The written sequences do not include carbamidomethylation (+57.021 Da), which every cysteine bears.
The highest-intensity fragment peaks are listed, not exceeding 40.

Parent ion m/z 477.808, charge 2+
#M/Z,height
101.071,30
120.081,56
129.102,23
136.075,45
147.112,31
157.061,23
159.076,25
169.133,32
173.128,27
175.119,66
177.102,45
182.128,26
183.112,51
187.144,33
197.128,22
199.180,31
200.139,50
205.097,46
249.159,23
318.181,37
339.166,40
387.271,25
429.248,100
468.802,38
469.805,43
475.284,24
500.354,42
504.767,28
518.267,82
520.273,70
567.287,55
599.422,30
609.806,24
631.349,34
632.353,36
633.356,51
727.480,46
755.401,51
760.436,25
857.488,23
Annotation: a1 101.071; y1 175.119; a2 200.139; b3-NH3 339.166; y3 387.271; p-H2O++ 468.802; y4 500.354; y5 599.422; y6 727.480
Ranked matches:
* QVQVLLVR (99%)
Formula: C43H79N13O11 | Calculated monoisotopic mass: 953.6022 Da | Intensity explained: 23% | Cleavages seen: 5 of 7 | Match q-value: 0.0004 | Observed mass: 953.601 Da

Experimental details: Digest: trypsin. MS/MS on Orbitrap Fusion, fragmentation by HCD.